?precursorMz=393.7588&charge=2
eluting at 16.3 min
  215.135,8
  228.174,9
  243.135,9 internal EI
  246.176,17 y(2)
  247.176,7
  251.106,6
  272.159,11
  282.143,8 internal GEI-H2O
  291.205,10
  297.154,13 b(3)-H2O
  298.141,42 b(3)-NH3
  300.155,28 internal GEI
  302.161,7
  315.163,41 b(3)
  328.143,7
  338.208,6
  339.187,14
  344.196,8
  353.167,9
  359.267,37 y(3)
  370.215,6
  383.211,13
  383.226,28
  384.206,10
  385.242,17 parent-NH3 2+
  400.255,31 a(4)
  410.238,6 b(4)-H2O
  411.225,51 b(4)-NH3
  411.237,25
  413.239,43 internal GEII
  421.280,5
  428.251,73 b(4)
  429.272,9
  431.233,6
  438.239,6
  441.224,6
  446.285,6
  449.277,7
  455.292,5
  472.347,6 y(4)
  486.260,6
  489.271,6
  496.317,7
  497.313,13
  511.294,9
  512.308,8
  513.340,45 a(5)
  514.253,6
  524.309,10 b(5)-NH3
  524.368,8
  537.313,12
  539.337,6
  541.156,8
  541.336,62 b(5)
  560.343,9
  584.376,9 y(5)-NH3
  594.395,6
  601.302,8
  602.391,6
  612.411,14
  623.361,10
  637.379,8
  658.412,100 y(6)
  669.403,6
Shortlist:
  KGEIIVK (70%)
  other (30%)
Observed mass: 785.503 Da

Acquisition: Taxonomy: Caulobacter vibrioides NA1000. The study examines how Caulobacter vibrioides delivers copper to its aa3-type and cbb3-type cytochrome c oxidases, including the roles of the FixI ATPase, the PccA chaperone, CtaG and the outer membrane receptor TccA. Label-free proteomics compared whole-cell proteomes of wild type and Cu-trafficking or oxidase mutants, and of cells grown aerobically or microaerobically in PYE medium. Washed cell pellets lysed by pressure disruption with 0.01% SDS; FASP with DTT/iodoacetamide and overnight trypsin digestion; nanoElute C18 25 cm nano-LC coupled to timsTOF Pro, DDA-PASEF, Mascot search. Recorded for this sample: strain: NA1000; material: whole cells. The protease used was trypsin. For these measurements the instrument was timsTOF Pro.